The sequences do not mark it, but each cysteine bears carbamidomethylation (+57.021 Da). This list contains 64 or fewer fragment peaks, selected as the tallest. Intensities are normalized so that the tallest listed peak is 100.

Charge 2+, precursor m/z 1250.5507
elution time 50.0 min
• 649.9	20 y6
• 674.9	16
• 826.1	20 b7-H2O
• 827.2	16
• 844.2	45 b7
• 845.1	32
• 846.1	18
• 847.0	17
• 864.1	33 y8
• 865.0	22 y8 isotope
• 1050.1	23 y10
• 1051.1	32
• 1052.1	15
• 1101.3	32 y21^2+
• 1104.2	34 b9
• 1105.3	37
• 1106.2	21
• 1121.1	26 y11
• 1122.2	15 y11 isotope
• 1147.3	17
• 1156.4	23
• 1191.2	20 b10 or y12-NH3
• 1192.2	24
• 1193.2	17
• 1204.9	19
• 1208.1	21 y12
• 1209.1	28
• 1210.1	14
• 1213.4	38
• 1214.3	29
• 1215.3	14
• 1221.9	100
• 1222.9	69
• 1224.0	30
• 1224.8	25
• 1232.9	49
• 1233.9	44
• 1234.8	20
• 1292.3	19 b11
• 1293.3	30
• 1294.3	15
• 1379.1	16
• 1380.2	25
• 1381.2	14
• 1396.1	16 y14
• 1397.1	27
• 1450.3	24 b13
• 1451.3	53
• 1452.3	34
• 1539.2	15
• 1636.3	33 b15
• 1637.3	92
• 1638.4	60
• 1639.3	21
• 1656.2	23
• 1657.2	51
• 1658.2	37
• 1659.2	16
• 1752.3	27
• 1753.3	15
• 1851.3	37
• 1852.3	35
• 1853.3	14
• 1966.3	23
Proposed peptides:
1. WLATDKEPYSTSASVDVDCNANG (99%)
Mods: only the fixed ones | Monoisotopic mass: 2499.0860 Da | Precursor mass error: +0.3 ppm | Intensity explained: 22% | Residues whose order the peaks leave open: W1-L2, A3-E7, P8-Y9, S10-T11, S14-V15, D16-V17, D18-G23

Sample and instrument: Untargeted LC-MS runs of samples labelled Opuntia (prickly pear cactus), in two groups coded E and EndoR that were acquired on different occasions. Proteins were cut into peptides with trypsin. Fragmentation was done with CID. Fragment tolerance: 0.5 m/z.